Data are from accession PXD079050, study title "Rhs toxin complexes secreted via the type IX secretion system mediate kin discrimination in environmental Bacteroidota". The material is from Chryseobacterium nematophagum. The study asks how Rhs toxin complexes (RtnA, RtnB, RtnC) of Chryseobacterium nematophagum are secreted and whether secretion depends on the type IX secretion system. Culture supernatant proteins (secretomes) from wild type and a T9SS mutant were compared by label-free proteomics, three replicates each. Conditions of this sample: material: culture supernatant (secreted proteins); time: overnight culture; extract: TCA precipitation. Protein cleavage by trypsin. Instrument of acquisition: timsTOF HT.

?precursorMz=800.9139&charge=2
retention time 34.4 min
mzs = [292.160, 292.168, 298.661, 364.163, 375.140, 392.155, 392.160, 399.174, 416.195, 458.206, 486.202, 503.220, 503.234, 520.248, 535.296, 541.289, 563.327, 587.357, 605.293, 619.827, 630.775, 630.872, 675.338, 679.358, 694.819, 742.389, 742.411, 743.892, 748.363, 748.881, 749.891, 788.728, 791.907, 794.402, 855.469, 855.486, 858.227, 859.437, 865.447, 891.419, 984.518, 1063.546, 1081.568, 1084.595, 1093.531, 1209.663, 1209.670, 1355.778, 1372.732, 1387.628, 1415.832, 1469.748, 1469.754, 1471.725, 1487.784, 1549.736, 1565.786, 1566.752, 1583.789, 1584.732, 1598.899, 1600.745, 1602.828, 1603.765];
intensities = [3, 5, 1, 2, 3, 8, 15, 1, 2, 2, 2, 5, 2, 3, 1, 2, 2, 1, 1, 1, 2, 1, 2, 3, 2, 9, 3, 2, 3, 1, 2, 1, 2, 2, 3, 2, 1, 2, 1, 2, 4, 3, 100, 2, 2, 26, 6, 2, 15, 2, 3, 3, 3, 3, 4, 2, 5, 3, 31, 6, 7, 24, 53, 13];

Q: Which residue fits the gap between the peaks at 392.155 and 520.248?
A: For a gap of 128.093, the match is lysine (K), with residue mass 128.095.

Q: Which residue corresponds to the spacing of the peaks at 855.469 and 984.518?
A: Observed difference: 129.049. Matching residue: glutamate (E). Residue mass: 129.043.

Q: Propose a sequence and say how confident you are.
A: NNYKPEIYAYGIR
Estimated confidence: very strong, 99%
Also possible: n/a

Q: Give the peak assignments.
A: internal YK at 292.168; a3 at 364.163; b3 at 392.155; b4-17 at 503.220; b8-17^2+ at 503.234; b4 at 520.248; y9^2+ at 541.289; y6 at 742.389; y12^2+ at 743.892; precursor-18^2+ at 791.907; y7 at 855.469; b7 at 859.437; y8 at 984.518; y9-18 at 1063.546; y9 at 1081.568; b9 at 1093.531; y10 at 1209.663; y11 at 1372.732; y12-17 at 1469.748

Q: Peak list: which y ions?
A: y6, y7, y8, y9, y10, y11 and y12.

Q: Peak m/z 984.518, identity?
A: The ion observed at m/z 984.518 is y8. It represents the last 8 residues (EIYAYGIR), charge 1+.

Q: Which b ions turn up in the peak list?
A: b3, b4, b7 and b9.

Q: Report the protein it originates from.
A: PQQ-dependent sugar dehydrogenase (D1631_03910, A0A3M7TER6), residues 242 to 254; it is shared, with other genes numbering 1.